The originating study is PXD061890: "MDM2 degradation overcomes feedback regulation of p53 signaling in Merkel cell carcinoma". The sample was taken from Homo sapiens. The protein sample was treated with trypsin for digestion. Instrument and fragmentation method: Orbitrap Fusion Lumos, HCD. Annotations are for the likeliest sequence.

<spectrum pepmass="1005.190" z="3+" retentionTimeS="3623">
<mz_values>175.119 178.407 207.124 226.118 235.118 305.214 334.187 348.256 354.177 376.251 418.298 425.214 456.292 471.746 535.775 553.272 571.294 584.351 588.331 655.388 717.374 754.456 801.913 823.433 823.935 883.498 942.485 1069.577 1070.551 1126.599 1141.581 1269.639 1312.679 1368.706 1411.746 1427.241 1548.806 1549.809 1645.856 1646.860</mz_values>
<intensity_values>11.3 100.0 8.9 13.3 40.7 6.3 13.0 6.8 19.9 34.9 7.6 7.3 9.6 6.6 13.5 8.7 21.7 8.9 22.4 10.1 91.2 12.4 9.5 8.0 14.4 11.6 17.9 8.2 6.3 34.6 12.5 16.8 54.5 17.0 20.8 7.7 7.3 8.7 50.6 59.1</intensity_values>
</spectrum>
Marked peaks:
y1 175.12
internal PH-CO 207.12
internal PQ 226.12
internal PH 235.12
intact tag 305.21
internal VPH 334.19
a1 348.26
internal PQQ 354.18
b1 376.25
internal PQQA 425.21
y4 456.29
internal PQQAQ 553.27
y6 584.35
b3 588.33
y7 655.39
b4 717.37
y8 754.46
b12^2 801.91
y15^2 823.43
y15^2 iso1 823.94
y9 883.50
b6 942.49
y10 1069.58
b7 1070.55
y11 1126.60
b8 1141.58
b9 1269.64
y12 1312.68
b10 1368.71
y13 1411.75
y14 1548.81
y14 iso1 1549.81
y15 1645.86
y15 iso1 1646.86
Possible identities:
1. (tmtpro)-APDEPQQAQVPHVWGWEVAGAPALR [very high]
Mods: a TMTpro tag on the N-terminus
Molecular formula: C131[13C]7H206N36[15N]2O38
Theoretical neutral mass: 3012.5531 Da
Bonds covered: 19 of 24
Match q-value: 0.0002
Protein match: Mitotic interactor and substrate of PLK1 (MISP, Q8IVT2)
Taxon: Homo sapiens
Observed mass: 3012.548 Da